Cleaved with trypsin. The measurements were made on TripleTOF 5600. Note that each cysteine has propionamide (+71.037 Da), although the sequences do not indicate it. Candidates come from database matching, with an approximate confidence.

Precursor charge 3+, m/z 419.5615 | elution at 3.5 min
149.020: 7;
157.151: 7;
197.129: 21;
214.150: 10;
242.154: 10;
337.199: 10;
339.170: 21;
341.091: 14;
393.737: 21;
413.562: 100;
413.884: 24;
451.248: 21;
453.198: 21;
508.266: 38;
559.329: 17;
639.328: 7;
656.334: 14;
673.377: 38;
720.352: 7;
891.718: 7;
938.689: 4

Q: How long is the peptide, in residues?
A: 11 residues.

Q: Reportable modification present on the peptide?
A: Modifications to report: none.

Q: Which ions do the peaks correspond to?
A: y5 (559.33); y6 (673.38); y7^2 (393.74); y8^2 (451.25); y9^2 (508.27); b2 (242.15); b3-17 (339.17); parent-18^3 (413.56); parent-17^3 (413.88)

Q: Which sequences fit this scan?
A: QLNDINGQKAR
Probability: 99%

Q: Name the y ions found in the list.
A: y5, y6, y7, y8 and y9.

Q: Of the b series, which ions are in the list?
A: b2.

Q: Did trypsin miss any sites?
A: No cut occurred after K9, so the count is 1.